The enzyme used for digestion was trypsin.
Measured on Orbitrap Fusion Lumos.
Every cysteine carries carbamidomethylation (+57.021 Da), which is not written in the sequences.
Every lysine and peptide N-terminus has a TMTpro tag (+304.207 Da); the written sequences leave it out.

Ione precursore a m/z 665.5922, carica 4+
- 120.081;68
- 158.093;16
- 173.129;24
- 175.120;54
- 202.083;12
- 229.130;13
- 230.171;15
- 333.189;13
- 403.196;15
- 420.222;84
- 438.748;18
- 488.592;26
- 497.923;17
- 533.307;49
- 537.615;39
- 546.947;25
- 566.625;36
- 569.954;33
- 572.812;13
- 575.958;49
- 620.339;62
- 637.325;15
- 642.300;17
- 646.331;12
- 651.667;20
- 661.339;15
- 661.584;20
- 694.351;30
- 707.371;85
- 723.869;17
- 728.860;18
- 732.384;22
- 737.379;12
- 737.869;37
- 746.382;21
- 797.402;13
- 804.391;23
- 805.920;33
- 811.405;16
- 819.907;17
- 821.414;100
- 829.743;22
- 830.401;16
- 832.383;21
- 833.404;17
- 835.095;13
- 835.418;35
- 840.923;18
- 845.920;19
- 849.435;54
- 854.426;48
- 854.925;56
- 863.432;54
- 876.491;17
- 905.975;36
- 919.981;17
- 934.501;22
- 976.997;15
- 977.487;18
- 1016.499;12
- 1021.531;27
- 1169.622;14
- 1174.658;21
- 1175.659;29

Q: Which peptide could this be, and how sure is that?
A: RGVSGDREENSFSLNSSISSAR (confident, 99%)

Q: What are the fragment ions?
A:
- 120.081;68 immonium F
- 158.093;16 y1-NH3
- 173.129;24 none
- 175.120;54 y1
- 202.083;12 internal NS
- 229.130;13 y2-NH3
- 230.171;15 none
- 333.189;13 y3
- 403.196;15 y4-NH3
- 420.222;84 y4
- 438.748;18 b6²⁺
- 488.592;26 none
- 497.923;17 b11³⁺
- 533.307;49 y5
- 537.615;39 none
- 546.947;25 b12³⁺
- 566.625;36 none
- 569.954;33 none
- 572.812;13 b8-NH3²⁺
- 575.958;49 b13³⁺
- 620.339;62 y6
- 637.325;15 b9-NH3²⁺
- 642.300;17 none
- 646.331;12 none
- 651.667;20 b15³⁺
- 661.339;15 p-NH3⁴⁺
- 661.584;20 p-NH3⁴⁺ iso1
- 694.351;30 b10-NH3²⁺
- 707.371;85 y7
- 723.869;17 none
- 728.860;18 none
- 732.384;22 none
- 737.379;12 b11-H2O²⁺
- 737.869;37 b11-NH3²⁺
- 746.382;21 b11²⁺
- 797.402;13 none
- 804.391;23 y8-NH3
- 805.920;33 none
- 811.405;16 b12-NH3²⁺
- 819.907;17 none
- 821.414;100 y8
- 829.743;22 none
- 830.401;16 none
- 832.383;21 none
- 833.404;17 none
- 835.095;13 none
- 835.418;35 none
- 840.923;18 none
- 845.920;19 none
- 849.435;54 none
- 854.426;48 b13-H2O²⁺
- 854.925;56 b13-NH3²⁺
- 863.432;54 b13²⁺
- 876.491;17 b6
- 905.975;36 none
- 919.981;17 b14²⁺
- 934.501;22 y9
- 976.997;15 b15²⁺
- 977.487;18 none
- 1016.499;12 none
- 1021.531;27 y10
- 1169.622;14 none
- 1174.658;21 none
- 1175.659;29 none

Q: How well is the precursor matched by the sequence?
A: Against the calculated m/z of 665.5893, the error is +4.3 ppm.

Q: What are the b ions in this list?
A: b6, b11, b12, b13, b14 and b15.

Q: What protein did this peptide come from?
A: Microtubule-associated protein 2 (Map2, P20357), residues 1557 to 1578.